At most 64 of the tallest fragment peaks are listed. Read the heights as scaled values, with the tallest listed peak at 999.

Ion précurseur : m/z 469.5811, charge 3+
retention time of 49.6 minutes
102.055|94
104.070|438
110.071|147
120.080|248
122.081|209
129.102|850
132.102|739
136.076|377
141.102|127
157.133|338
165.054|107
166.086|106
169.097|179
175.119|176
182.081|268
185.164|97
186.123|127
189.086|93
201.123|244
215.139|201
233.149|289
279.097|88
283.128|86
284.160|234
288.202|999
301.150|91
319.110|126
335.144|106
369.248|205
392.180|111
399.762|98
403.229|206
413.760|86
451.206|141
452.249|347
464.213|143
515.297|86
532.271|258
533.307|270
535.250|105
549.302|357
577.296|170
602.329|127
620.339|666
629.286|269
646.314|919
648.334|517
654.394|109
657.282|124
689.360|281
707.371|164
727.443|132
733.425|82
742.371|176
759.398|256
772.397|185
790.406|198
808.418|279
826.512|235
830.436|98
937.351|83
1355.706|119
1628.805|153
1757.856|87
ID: GKDYIALNEDLR (50%); or GKDYLALNEDLR (50%)
I/L variants: identical fragment masses.
Precursor neutral mass: 1405.721 Da
Ion assignments (top candidate): 175.119 y1 +R | 288.202 y2 +L | 403.229 y3 +D | 532.271 y4 +E | 646.314 y5 +N | 759.398 y6 +L | 830.436 y7 +A | 186.123 b2 +GK | 301.150 b3 +D | 464.213 b4 +Y | 577.296 b5 +I | 648.334 b6 +A | 629.286 y5-NH3 | 742.371 y6-NH3 | 169.097 b2-NH3 | 549.302 a5 | 620.339 a6 | 392.180 DYI internal | 102.055 immonium E | 136.076 immonium Y

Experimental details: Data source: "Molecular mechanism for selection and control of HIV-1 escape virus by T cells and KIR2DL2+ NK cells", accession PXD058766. Species listed for the study: Homo sapiens and Human immunodeficiency virus 1. Sample details: strain: CD4.221-C*12:02; material: B lymphoblastoid cells; treatment: HIV-1 NL4-3 infection; genotype: virus wild type; time: 3 days post infection; extract: HLA class I peptides (W6/32 immunoprecipitation); fraction: odd fraction pool. Digestion enzyme: none used. Measurements were performed with Q Exactive HF as the instrument.